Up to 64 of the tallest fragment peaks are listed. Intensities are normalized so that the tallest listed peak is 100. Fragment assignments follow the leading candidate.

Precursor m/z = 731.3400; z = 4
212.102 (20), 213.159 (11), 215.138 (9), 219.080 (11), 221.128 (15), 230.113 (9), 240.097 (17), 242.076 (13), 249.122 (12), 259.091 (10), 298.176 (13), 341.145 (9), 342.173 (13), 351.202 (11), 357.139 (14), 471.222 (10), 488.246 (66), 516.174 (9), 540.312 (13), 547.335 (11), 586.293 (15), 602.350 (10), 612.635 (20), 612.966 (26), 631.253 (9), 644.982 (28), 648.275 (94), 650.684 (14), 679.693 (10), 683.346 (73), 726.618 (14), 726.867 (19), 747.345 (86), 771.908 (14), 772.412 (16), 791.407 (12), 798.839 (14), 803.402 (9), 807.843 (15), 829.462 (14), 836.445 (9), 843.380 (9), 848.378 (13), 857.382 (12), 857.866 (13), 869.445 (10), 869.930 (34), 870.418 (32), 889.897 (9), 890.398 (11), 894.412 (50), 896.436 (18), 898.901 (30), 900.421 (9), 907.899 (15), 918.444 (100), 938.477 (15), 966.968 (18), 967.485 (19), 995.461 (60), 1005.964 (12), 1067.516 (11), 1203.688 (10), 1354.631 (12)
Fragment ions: 547.335 (y4), 791.407 (y6), 938.477 (y7), 1067.516 (y8), 1354.631 (y11), 869.930 (y15^2), 918.444 (y16^2), 612.635 (y16^3), 966.968 (y17^2), 644.982 (y17^3), 612.966 (y16^3+i)
Matches:
* (ac)-NHHGSRDSGPPPSTVSEAEFEDIMKR (0.90)
Mods: acetylation on the N-terminus
Precursor mass error: -1.8 ppm
Cleavages seen: 8 of 25
Protein's organism: Homo sapiens
Observed mass: 2921.331 Da
Stretches of unproven order: N1-G9, P12-V15, S16-A18, E21-D22, I23-R26
Another precursor seems to contribute: EEAGKLDFC(cam)DGHSPAVTITFVC(cam)PSER/4 at m/z 731.34, with 259.091 (b2), 488.246 (y4), 648.275 (y5), 747.345 (y6), 894.412 (y7), 995.461 (y8)

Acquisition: Taxon: Homo sapiens. The data were collected using HCD fragmentation.